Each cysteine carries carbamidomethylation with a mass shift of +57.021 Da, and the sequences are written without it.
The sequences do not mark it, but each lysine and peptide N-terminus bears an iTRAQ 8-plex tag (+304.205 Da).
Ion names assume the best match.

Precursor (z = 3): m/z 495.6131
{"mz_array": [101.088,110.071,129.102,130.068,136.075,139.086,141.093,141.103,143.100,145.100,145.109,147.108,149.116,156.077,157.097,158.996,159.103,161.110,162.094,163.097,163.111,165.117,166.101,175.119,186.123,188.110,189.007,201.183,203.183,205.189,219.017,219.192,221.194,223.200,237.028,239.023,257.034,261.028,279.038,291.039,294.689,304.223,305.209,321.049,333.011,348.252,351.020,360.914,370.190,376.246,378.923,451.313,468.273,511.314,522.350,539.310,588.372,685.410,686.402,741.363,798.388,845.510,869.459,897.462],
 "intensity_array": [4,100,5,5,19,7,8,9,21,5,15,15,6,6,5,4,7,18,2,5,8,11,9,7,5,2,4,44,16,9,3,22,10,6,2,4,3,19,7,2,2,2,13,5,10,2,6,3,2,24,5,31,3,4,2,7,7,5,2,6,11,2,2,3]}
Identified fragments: 110.071 (immonium H), 136.075 (immonium Y), 294.689 (y2++), 305.209 (cleaved tag), 348.252 (a1), 376.246 (b1), 451.313 (y1), 511.314 (a2), 539.310 (b2), 588.372 (y2), 741.363 (b4), 798.388 (b5), 869.459 (a6), 897.462 (b6)
First choice: AYSDGVHK, 99%
PTMs: only the fixed ones
Precursor error: -4.7 ppm
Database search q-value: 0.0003
Measured neutral mass: 1483.817 Da

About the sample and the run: Sample from Drosophila melanogaster. Experimental condition: material: male reproductive system (testis, accessory gland, ejaculatory duct, ejaculatory bulb); extract: TiO2 phosphopeptide enrichment; mixed conditions: Wolbachia wMel-infected and uninfected males, 3 replicates each. Enzymatic digestion was performed using trypsin. Instrument = Q Exactive HF; fragmentation = HCD.